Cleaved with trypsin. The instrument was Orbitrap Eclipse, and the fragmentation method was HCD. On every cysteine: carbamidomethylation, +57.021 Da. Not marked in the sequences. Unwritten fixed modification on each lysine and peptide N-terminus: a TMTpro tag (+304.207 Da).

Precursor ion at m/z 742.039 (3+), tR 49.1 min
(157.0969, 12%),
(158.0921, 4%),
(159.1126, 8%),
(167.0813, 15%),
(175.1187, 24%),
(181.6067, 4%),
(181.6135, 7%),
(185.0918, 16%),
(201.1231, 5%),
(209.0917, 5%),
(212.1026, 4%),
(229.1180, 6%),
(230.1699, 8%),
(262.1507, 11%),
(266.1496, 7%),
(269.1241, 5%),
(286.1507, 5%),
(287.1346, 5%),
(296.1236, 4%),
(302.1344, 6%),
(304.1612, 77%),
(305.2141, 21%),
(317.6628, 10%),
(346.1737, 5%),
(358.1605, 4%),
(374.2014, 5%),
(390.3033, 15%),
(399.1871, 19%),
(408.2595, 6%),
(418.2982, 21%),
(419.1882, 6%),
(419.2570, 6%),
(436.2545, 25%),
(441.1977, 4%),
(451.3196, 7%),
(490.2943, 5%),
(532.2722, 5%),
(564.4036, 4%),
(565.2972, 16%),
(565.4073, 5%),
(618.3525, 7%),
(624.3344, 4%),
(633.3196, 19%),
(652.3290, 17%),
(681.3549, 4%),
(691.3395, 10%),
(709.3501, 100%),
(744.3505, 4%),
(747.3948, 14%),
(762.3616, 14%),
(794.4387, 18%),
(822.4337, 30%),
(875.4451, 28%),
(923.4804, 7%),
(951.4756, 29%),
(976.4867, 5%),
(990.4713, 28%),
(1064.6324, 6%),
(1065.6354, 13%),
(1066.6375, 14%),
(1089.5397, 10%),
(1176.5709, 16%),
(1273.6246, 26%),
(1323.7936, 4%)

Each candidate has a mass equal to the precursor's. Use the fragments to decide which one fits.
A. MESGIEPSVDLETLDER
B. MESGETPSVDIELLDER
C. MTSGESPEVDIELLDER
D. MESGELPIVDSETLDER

It's A: MESGIEPSVDLETLDER. Series b and y, matched ions: 17 for A, 8 for B, 7 for C and 13 for D.

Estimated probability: 99%
Fragment assignments: y1 175.1187; y2 304.1612; y3 419.1882; y4 532.2722; y5 633.3196; y6 762.3616; y7 875.4451; y8 990.4713; y9 1089.5397; y10 1176.5709; y11 1273.6246; b1 436.2545; b2 565.2972; b3 652.3290; b4 709.3501; b5 822.4337; b6 951.4756; y1-NH3 158.0921; y2-H2O 286.1507; y2-NH3 287.1346; y6-H2O 744.3505; b4-H2O 691.3395; a1 408.2595; a3 624.3344; a4 681.3549; a5 794.4387; a6 923.4804; int PS-CO 157.0969; int PS-H2O 167.0813; int PS 185.0918; int DL-CO 201.1231; int DL 229.1180; int SVD 302.1344; int DLE 358.1605; int PSVD 399.1871; cleaved tag 305.2141